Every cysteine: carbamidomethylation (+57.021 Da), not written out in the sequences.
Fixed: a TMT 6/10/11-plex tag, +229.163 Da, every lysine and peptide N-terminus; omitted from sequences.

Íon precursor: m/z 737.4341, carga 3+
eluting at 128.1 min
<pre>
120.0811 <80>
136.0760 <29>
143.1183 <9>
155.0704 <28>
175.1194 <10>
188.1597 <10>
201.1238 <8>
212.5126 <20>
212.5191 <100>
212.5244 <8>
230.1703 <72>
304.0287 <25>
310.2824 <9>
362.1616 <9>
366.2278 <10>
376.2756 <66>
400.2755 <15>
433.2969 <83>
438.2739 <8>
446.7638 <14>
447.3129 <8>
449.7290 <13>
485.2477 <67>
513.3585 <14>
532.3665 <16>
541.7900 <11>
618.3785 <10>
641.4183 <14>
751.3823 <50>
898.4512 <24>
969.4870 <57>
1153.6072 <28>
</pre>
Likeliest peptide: GTSFEFALAIVEALVGK (strong)
Chemical formula: C98[13C]8H170N20[15N]2O28 | Error: +1.8 ppm | Matched intensity: 52% | Cleavages seen: 7 of 16 | Taxon: Mus musculus | Cleavage: one end was not made by the enzyme
Explained peaks:
<pre>
120.0811 <80> imm. F
136.0760 <29> none
143.1183 <9> none
155.0704 <28> none
175.1194 <10> none
188.1597 <10> none
201.1238 <8> none
212.5126 <20> none
212.5191 <100> none
212.5244 <8> none
230.1703 <72> cleaved tag
304.0287 <25> none
310.2824 <9> none
362.1616 <9> none
366.2278 <10> none
376.2756 <66> y1
400.2755 <15> none
433.2969 <83> y2
438.2739 <8> none
446.7638 <14> none
447.3129 <8> none
449.7290 <13> none
485.2477 <67> none
513.3585 <14> none
532.3665 <16> y3
541.7900 <11> none
618.3785 <10> none
641.4183 <14> none
751.3823 <50> b5
898.4512 <24> b6
969.4870 <57> b7
1153.6072 <28> b9
</pre>

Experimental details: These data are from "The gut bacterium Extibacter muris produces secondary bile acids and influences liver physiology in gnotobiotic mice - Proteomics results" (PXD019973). Sample organism: Mus musculus. Sample details: material: liver. The peptides come from proteins digested with trypsin. Instrument | Q Exactive HF.